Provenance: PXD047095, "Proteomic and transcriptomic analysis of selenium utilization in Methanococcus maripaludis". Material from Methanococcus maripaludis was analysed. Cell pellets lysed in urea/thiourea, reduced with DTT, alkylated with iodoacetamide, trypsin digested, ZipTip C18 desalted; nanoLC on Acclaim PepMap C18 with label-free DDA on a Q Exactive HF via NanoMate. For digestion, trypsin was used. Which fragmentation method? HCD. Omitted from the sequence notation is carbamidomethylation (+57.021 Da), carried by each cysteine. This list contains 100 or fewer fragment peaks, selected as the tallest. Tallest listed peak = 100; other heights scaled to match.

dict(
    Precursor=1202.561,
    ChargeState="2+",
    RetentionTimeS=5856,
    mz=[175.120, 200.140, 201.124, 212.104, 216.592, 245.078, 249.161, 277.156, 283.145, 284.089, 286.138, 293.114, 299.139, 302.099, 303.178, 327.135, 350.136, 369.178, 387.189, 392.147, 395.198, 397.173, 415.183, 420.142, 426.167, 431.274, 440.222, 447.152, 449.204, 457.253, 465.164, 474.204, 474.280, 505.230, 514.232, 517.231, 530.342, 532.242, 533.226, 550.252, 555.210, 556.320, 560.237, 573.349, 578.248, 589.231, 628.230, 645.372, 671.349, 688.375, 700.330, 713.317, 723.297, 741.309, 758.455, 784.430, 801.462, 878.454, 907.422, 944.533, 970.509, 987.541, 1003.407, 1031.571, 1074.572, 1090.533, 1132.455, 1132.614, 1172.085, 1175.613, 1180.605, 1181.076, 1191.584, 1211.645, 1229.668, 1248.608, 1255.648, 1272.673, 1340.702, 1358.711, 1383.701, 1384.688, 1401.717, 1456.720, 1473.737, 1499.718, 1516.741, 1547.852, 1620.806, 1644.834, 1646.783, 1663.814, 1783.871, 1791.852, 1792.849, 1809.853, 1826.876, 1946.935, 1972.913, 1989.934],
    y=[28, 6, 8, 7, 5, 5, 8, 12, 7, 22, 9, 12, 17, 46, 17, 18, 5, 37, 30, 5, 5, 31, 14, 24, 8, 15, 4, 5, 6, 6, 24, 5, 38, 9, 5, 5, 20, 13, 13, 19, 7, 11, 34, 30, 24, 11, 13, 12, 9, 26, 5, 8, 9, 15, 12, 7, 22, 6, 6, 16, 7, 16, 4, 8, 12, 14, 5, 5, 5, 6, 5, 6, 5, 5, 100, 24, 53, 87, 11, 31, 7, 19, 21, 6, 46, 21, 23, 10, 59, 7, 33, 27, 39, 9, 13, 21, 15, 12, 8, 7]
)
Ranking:
1) EGDIYYFDEPTSWLDVK[Carbamyl]QR, fairly high
Mods: carbamylation on K17
Elemental formula: C109H154N26O36
Explained intensity: 58%
Cleavages seen: 16 of 18
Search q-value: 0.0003
Neutral mass: 2403.107 Da
Stretches of unproven order: E1-D3
Fragment assignments:
175.12,y1
245.08,internal-DE
249.16,internal-IY-CO
277.16,internal-IY
284.09,b3-H2O
286.14,internal-GDI
299.14,internal-YY-CO
302.10,b3
303.18,y2
327.14,internal-YY
387.19,a4
392.15,internal-FDE
397.17,b4-H2O
415.18,b4
426.17,internal-YFD
440.22,internal-IYY
449.20,internal-GDIY
457.25,y3-NH3
474.20,internal-YYF
474.28,y3
550.25,a5
555.21,internal-YFDE
556.32,y4-NH3
560.24,b5-H2O
573.35,y4
578.25,b5
589.23,internal-YYFD
671.35,y5-NH3
688.38,y5
700.33,internal-PTSWLD
713.32,a6
723.30,b6-H2O
741.31,b6
784.43,y6-NH3
801.46,y6
970.51,y7-NH3
987.54,y7
1003.41,b8
1074.57,y8
1132.46,b9
1175.61,y9
1255.65,y10-NH3
1272.67,y10
1383.70,y11-H2O
1384.69,y11-NH3
1401.72,y11
1499.72,y12-NH3
1516.74,y12
1646.78,y13-NH3
1663.81,y13
1809.85,y14-NH3
1826.88,y14
1972.91,y15-NH3
1989.93,y15